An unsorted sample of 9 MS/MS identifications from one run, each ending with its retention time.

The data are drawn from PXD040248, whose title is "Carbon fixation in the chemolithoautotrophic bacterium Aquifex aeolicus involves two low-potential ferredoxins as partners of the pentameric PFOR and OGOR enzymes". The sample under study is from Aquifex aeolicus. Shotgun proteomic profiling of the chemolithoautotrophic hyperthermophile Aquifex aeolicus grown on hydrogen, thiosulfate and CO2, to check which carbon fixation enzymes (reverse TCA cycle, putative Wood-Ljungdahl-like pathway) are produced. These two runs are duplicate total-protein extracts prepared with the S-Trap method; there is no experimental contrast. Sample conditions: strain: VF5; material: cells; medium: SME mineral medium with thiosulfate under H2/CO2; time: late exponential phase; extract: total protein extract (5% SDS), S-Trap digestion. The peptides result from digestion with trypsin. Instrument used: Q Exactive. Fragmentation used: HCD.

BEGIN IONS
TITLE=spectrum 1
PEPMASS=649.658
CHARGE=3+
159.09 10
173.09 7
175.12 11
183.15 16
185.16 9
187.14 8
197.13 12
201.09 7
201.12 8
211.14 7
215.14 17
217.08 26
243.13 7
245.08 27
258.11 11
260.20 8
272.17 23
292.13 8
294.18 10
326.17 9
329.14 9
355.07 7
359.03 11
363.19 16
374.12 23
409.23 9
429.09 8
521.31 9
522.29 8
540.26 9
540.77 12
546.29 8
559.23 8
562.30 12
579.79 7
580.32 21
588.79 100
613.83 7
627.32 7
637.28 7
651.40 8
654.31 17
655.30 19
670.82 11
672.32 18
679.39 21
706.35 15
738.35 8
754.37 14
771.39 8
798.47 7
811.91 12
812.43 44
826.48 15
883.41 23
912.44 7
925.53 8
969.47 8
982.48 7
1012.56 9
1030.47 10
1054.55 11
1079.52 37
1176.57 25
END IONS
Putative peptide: AEQETLVPPVEVYETDK
Certainty: 99%
Lower-ranked matches: none found
Marked peaks: y(3) at 363.19; y(5) at 655.30; y(6) at 754.37; y(7) at 883.41; y(8) at 982.48; y(9) at 1079.52; y(9) 2+ at 540.26; y(10) at 1176.57; y(10) 2+ at 588.79; b(2) at 201.09; b(3) at 329.14; b(5) at 559.23; b(6) at 672.32; b(7) at 771.39; y(5)-H2O at 637.28; y(10)-H2O 2+ at 579.79; b(6)-H2O at 654.31; a(2) at 173.09; int(VPP) at 294.18; int(PVE) at 326.17; int(PPVEV) at 522.29; y(9) 2+ isotope at 540.77
Recorded at 114.4 min

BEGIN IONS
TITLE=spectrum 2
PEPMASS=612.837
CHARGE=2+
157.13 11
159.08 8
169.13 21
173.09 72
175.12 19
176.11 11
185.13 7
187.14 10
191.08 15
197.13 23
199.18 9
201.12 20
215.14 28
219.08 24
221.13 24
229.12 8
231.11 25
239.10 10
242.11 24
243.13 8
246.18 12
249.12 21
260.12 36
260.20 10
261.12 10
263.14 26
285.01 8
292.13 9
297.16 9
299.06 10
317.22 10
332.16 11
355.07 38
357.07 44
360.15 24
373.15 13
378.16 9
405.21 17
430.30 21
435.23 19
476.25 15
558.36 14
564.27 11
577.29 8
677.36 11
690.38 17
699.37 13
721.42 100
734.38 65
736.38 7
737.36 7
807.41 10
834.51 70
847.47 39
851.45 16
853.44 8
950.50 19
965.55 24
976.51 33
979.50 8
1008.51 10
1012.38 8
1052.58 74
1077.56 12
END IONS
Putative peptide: TASMIYQLAVK
Certainty: 99%
Lower-ranked matches: none found
Marked peaks: y(2) at 246.18; y(3) at 317.22; y(4) at 430.30; y(5) at 558.36; y(6) at 721.42; y(7) at 834.51; y(8) at 965.55; y(9) at 1052.58; b(2) at 173.09; b(3) at 260.12; b(3)-H2O at 242.11; b(4)-H2O at 373.15; int(SMI) at 332.16; int(IYQ) at 405.21; int(YQLA) at 476.25
Likely also present: EFPYLSSEVR (2+, m/z 613.81): y(1) at 175.12; y(5) at 577.29; y(6) at 690.38; y(7) at 853.44; y(8) at 950.50
Recorded at 100.9 min

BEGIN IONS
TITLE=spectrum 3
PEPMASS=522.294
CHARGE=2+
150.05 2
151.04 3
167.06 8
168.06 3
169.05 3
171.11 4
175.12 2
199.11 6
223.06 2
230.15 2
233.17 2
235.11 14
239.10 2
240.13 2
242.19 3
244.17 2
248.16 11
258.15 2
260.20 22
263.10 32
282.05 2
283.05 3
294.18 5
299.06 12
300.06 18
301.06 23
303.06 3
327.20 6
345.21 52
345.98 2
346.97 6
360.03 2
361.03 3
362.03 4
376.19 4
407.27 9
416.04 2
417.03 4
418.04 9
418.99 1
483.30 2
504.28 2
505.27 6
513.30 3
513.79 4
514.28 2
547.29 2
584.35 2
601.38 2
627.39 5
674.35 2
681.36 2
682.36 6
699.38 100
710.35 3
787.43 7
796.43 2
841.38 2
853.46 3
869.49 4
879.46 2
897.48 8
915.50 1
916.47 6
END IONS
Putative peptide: RVNITDPTK
Certainty: 99%
Lower-ranked matches: none found
Marked peaks: y(2) at 248.16; y(3) at 345.21; b(4) at 483.30; b(5) at 584.35; b(6) at 699.38; b(7) at 796.43; b(8) at 897.48; y(2)-H2O at 230.15; y(3)-H2O at 327.20; b(6)-H2O at 681.36; b(6)-NH3 at 682.36; a(8) at 869.49; int(PT-CO) at 171.11; int(PT) at 199.11
Recorded at 25.7 min

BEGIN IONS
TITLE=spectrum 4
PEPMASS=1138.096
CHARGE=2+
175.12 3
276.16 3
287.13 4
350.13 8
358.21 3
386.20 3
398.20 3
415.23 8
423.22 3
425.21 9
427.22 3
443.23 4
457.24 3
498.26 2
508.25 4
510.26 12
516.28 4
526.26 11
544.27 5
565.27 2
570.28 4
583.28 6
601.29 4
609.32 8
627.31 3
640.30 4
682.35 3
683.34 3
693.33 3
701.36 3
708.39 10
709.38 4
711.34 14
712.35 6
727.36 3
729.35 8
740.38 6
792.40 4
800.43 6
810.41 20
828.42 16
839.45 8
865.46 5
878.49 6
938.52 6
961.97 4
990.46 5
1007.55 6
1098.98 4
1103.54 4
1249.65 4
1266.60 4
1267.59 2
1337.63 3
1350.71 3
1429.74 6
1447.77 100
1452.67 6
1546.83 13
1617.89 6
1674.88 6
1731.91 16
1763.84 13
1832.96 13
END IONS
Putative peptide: GAGSGLTGGAVPTIEEGIVVSFEK
Certainty: 99%
Lower-ranked matches: none found
Marked peaks: y(2) at 276.16; y(3) at 423.22; y(4) at 510.26; y(5) at 609.32; y(6) at 708.39; y(8) at 878.49; y(9) at 1007.55; y(12) at 1350.71; y(13) at 1447.77; y(14) at 1546.83; y(16) at 1674.88; y(17) at 1731.91; y(18) at 1832.96; b(6) at 443.23; b(7) at 544.27; b(8) at 601.29; b(10) at 729.35; b(11) at 828.42; y(13)-H2O at 1429.74; y(15)-H2O 2+ at 800.43; b(6)-H2O at 425.21; b(7)-H2O at 526.26; b(8)-H2O at 583.28; b(9)-H2O at 640.30; b(10)-H2O at 711.34; b(11)-H2O at 810.41; a(6) at 415.23; a(7) at 516.28; a(10) at 701.36; int(TGGA) at 287.13
Recorded at 137.3 min

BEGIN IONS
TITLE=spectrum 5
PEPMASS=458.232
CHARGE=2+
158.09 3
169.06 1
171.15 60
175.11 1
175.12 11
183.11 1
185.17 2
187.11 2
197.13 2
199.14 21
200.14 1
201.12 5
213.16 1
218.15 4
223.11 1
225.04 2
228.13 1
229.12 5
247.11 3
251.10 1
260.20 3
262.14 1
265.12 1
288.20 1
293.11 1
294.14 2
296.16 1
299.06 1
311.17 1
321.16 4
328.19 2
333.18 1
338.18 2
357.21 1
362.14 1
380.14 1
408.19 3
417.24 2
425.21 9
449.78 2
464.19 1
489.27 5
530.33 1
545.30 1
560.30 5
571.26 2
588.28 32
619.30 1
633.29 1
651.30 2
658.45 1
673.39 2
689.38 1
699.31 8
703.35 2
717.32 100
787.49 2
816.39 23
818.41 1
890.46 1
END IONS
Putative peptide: VVEYSYR
Certainty: 99%
Lower-ranked matches: none found
Marked peaks: y(1) at 175.12; y(2) at 338.18; y(3) at 425.21; y(4) at 588.28; y(5) at 717.32; y(6) at 816.39; b(2) at 199.14; b(3) at 328.19; y(1)-NH3 at 158.09; y(2)-NH3 at 321.16; y(3)-NH3 at 408.19; y(5)-H2O at 699.31; a(2) at 171.15; int(VE-CO) at 201.12; int(YS-CO) at 223.11; int(VE) at 229.12; int(YS) at 251.10; int(EY-CO) at 265.12; int(EY) at 293.11; int(EYS-H2O) at 362.14; int(EYS) at 380.14
Recorded at 39.1 min

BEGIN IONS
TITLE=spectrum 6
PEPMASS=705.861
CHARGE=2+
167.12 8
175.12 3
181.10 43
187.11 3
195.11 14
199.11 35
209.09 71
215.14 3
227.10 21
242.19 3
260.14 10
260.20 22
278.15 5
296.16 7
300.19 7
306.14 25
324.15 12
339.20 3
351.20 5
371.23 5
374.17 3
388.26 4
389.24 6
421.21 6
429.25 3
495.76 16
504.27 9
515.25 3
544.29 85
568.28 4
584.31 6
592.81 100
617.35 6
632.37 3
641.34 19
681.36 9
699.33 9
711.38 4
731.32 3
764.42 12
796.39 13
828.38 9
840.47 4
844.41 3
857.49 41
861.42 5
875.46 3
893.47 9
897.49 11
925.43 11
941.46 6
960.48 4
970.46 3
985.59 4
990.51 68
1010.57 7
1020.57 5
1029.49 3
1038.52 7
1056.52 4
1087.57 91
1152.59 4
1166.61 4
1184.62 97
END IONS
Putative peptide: EPPPPEFIDELK
Certainty: 99%
Lower-ranked matches: none found
Marked peaks: y(2) at 260.20; y(3) at 389.24; y(4) at 504.27; y(5) at 617.35; y(6) at 764.42; y(8) at 990.51; y(8) 2+ at 495.76; y(9) at 1087.57; y(9) 2+ at 544.29; y(10) at 1184.62; y(10) 2+ at 592.81; y(11) 2+ at 641.34; b(2) at 227.10; b(3) at 324.15; b(4) at 421.21; y(2)-H2O at 242.19; y(3)-H2O at 371.23; y(7)-H2O at 875.46; y(10)-H2O at 1166.61; b(2)-H2O at 209.09; b(3)-H2O at 306.14; a(2) at 199.11; a(3) at 296.16; int(PP-CO) at 167.12; int(PP) at 195.11; int(PPPEF) at 568.28; int(PPEFI) at 584.31; int(PPPEFI) at 681.36; int(PPEFID) at 699.33; int(PEFIDE) at 731.32
Recorded at 114.7 min

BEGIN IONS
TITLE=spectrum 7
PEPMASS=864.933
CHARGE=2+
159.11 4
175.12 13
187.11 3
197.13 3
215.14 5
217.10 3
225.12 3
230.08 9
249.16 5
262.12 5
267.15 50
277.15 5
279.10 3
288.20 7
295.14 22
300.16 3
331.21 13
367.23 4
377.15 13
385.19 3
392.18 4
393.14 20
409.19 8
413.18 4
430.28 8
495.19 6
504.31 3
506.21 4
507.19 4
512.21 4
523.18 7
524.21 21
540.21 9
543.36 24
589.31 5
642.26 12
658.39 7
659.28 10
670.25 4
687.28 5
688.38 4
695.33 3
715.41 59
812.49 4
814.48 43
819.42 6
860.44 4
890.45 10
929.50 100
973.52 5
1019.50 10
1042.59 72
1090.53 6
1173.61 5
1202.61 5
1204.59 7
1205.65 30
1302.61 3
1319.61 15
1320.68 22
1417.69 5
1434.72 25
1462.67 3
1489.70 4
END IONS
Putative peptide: FFNDYIDVGDIVGVR
Certainty: 99%
Lower-ranked matches: none found
Marked peaks: y(1) at 175.12; y(3) at 331.21; y(4) at 430.28; y(5) at 543.36; y(6) at 658.39; y(7) at 715.41; y(8) at 814.48; y(9) at 929.50; y(10) at 1042.59; y(11) at 1205.65; y(12) at 1320.68; y(13) at 1434.72; b(2) at 295.14; b(3) at 409.19; b(4) at 524.21; b(5) at 687.28; y(13)-NH3 at 1417.69; b(4)-NH3 at 507.19; b(5)-NH3 at 670.25; a(2) at 267.15; a(5) at 659.28; int(ND) at 230.08; int(YI-CO) at 249.16; int(FN) at 262.12; int(YI) at 277.15; int(DY) at 279.10; int(FND) at 377.15; int(NDY) at 393.14; int(FNDY) at 540.21
Recorded at 139.2 min

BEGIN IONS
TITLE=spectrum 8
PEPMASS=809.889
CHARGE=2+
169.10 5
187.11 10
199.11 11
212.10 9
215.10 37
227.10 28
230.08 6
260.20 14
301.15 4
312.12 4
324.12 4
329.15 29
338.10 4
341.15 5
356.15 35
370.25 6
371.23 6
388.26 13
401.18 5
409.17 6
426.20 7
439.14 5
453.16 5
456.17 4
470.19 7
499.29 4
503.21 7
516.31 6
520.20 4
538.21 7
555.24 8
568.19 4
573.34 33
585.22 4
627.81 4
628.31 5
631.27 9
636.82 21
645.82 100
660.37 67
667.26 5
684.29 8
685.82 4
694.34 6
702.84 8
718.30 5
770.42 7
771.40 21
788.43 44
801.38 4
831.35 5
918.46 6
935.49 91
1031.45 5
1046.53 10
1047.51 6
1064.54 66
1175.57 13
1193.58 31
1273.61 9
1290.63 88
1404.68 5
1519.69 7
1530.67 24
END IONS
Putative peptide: VDNPEEFQSGQQLK
Certainty: 99%
Lower-ranked matches: none found
Marked peaks: y(2) at 260.20; y(3) at 388.26; y(4) at 516.31; y(5) at 573.34; y(6) at 660.37; y(7) at 788.43; y(8) at 935.49; y(9) at 1064.54; y(10) at 1193.58; y(11) at 1290.63; y(11) 2+ at 645.82; y(12) at 1404.68; y(12) 2+ at 702.84; y(13) at 1519.69; b(2) at 215.10; b(3) at 329.15; b(4) at 426.20; b(5) at 555.24; b(6) at 684.29; b(7) at 831.35; y(3)-H2O at 370.25; y(3)-NH3 at 371.23; y(4)-NH3 at 499.29; y(7)-H2O at 770.42; y(7)-NH3 at 771.40; y(9)-H2O at 1046.53; y(9)-NH3 at 1047.51; y(10)-H2O at 1175.57; y(11)-NH3 at 1273.61; y(11)-H2O 2+ at 636.82; y(12)-NH3 2+ at 694.34; b(3)-NH3 at 312.12; b(4)-NH3 at 409.17; b(5)-NH3 at 538.21; b(6)-NH3 at 667.26; a(2) at 187.11; a(3) at 301.15; parent-NH3 2+ at 801.38; int(PE-CO) at 199.11; int(NP) at 212.10; int(PE) at 227.10; int(DN) at 230.08; int(NPE) at 341.15; int(PEE) at 356.15; int(QSGQ) at 401.18; int(DNPE) at 456.17; int(NPEE) at 470.19; int(PEEF) at 503.21; int(PEEFQ) at 631.27
Recorded at 67.9 min

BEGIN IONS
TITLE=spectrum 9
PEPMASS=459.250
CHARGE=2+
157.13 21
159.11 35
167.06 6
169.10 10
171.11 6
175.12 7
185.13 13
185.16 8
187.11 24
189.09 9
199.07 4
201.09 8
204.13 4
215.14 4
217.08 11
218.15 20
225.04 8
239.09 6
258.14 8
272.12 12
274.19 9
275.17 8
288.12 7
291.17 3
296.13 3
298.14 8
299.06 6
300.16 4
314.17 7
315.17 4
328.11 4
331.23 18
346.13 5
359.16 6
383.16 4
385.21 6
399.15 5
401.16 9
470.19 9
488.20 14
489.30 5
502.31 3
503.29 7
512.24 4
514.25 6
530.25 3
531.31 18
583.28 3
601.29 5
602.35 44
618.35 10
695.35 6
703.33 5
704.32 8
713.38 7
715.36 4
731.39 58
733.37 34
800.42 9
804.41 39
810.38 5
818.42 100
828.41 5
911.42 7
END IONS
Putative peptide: IADETLQK
Certainty: 95%
Lower-ranked matches: none found
Marked peaks: y(2) at 275.17; y(4) at 489.30; y(5) at 618.35; y(6) at 733.37; y(7) at 804.41; b(2) at 185.13; b(3) at 300.16; b(5) at 530.25; y(2)-NH3 at 258.14; y(6)-H2O at 715.36; b(5)-H2O at 512.24; a(2) at 157.13
Likely also present: VSEAAEIAK (2+, m/z 459.25): b(2) at 187.11; y(2) at 218.15; y(3) at 331.23; y(5) at 531.31; y(6) at 602.35; y(7) at 731.39; y(8) at 818.42
Recorded at 24.5 min